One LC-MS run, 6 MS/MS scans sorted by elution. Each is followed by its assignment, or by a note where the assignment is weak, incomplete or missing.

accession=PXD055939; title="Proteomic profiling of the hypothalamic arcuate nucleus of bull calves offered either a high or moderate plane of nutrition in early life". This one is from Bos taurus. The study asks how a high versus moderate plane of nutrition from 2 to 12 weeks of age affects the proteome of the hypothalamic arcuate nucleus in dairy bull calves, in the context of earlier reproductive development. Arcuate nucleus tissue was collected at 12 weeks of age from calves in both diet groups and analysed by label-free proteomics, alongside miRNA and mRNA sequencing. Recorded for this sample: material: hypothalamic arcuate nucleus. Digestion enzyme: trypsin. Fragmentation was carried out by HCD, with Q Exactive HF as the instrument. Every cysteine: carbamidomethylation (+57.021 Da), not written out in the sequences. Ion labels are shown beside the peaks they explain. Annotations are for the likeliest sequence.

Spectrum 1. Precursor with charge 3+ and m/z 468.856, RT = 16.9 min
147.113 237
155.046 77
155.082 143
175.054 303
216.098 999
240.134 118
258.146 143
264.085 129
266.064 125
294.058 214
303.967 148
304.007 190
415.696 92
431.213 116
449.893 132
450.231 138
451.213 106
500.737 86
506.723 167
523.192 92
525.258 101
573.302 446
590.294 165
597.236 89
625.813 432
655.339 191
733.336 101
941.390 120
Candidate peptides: no reliable match

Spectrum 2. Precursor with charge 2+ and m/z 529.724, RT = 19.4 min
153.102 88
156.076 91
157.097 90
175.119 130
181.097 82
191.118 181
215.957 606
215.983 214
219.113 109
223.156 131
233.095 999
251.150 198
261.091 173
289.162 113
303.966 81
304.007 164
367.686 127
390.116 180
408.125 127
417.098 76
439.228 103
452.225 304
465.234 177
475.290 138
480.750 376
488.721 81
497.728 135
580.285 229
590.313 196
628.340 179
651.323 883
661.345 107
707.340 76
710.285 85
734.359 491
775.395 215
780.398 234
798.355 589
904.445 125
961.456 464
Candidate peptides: unknown

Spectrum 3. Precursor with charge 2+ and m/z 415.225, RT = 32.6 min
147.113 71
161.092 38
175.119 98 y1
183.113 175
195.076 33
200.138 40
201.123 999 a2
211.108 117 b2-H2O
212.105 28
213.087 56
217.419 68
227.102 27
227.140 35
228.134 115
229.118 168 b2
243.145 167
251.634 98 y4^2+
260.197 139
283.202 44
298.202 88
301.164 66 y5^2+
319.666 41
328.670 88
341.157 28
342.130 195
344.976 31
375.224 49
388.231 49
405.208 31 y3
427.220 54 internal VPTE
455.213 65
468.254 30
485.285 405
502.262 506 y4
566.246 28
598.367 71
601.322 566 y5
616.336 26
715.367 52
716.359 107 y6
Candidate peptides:
1. LDVPTER: 75%

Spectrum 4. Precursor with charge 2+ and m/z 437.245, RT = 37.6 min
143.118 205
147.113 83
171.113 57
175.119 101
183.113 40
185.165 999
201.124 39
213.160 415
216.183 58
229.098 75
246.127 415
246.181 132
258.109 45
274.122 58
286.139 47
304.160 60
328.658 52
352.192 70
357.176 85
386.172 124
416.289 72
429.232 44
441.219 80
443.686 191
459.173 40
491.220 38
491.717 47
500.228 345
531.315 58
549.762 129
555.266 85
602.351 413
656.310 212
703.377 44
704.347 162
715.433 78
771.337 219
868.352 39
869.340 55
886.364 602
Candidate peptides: unknown
Some peaks fit a peptide that may have been co-isolated: VLVLDDTNHER, 3+, precursor 437.56. Ions: 175.119 is y1 | 213.160 is b2 | 304.160 is y2 | 441.219 is y3 | 555.266 is y4 | 656.310 is y5 | 771.337 is y6 | 886.364 is y7

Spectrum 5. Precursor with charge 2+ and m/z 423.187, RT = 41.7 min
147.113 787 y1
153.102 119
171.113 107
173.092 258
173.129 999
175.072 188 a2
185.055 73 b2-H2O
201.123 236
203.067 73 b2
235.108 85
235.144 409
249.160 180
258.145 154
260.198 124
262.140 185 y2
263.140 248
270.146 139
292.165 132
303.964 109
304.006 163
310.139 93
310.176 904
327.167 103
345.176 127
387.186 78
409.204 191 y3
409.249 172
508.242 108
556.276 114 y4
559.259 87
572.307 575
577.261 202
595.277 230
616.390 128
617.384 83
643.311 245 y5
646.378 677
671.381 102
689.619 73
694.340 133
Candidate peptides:
1. DSSFFDK: 90%

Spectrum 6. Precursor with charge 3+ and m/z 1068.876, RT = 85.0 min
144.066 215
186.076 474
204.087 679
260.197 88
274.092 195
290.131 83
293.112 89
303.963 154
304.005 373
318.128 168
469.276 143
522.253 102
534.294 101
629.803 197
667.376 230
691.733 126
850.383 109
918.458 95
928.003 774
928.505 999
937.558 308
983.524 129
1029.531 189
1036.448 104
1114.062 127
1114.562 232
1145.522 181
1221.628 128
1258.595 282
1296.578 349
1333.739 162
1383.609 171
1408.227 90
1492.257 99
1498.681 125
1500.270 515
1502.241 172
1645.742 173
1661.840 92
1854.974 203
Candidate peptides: unassigned